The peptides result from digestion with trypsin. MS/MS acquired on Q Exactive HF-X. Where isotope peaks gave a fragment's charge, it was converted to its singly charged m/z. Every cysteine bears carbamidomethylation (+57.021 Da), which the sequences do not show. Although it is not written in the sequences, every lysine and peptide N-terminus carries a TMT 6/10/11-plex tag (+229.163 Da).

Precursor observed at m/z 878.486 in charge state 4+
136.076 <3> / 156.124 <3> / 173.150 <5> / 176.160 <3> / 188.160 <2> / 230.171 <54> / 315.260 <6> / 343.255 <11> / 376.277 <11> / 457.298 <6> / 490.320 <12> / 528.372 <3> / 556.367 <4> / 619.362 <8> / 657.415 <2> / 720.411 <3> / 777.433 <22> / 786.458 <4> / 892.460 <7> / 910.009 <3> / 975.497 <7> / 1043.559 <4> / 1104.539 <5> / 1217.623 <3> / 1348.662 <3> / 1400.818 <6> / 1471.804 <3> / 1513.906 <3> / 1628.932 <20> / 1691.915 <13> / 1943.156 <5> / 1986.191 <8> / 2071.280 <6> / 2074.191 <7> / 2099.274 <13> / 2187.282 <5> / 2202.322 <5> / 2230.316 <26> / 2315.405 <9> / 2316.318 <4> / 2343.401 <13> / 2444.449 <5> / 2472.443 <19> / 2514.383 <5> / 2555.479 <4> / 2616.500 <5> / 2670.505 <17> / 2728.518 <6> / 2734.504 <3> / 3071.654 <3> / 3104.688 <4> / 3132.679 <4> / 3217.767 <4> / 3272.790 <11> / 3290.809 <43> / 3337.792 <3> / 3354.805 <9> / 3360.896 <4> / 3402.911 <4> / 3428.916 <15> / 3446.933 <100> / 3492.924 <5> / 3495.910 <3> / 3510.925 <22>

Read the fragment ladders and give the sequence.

The 4+ precursor at m/z 878.486 corresponds to a neutral mass of 3509.915 Da.

y ions: C-terminus first, starting mass water plus a proton (19.018):
y1 376.277: +357.259 = K(+229.16)
y2 490.320: +114.043 = N
y3 619.362: +129.042 = E
y4 720.411: +101.049 = T
y5 777.433: +57.022 = G
y6 892.460: +115.027 = D
The last y ion falls 2618.46 short of MH+, which corresponds to residues not identified by this step

The b ladder begins at 1.007 (a proton) and is read from the N-terminus:
b1 343.255: +342.248 = L/I with the terminal +229.16
b2 457.298: +114.043 = N
b3 556.367: +99.069 = V
b4 657.415: +101.048 = T
b5 786.458: +129.043 = E
b7 1043.559: +257.101 = a gap that may be A + W, or C(+57.02) + P, or E + Q (this step gives no order)
b8 1400.818: +357.259 = K(+229.16)
b9 1513.906: +113.088 = L/I
b10 1628.932: +115.026 = D
b11 1986.191: +357.259 = K(+229.16)
b12 2099.274: +113.083 = L/I
b13 2230.316: +131.042 = M
b14 2343.401: +113.085 = L/I
b15 2472.443: +129.042 = E
b17 2734.504: +262.061 = a gap that may be D + M(+15.99), or M + M (this step gives no order)

Between the cleavages of b 2472.443 and y 892.460, by the precursor mass: 147.03 = M(+15.99)

Together the steps give LNVTE{257.101}KLDKLMLEM[Oxidation]DGTENK, with each open stretch written as its mass. Read L as L or I.

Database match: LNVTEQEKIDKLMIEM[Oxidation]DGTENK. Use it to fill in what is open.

QE weighs 257.101, for the gap of 257.101.
Whole peptide: calculated 3509.913 Da, measured 3509.915.

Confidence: fairly high
Could also be: LNVTEQEKIDKLM[Oxidation]IEMDGTENK | very low
What each peak is (best match):
tag ion	230.171
a1	315.260
b1	343.255
y1	376.277
b2	457.298
y2	490.320
a3	528.372
b3	556.367
y3	619.362
b4	657.415
y4	720.411
y5	777.433
b5	786.458
y6	892.460
y7-CH4SO	975.497
b7	1043.559
y8-CH4SO	1104.539
y9-CH4SO	1217.623
y10-CH4SO	1348.662
b8	1400.818
b9	1513.906
b10	1628.932
b11	1986.191
a12	2071.280
b12	2099.274
a13	2202.322
b13	2230.316
a14	2315.405
b14	2343.401
a15	2444.449
b15	2472.443
b16-CH4SO	2555.479
b17-CH4SO	2670.505
b17	2734.504
b21-CH4SO	3071.654
y21-CH4SO	3104.688
p	3510.925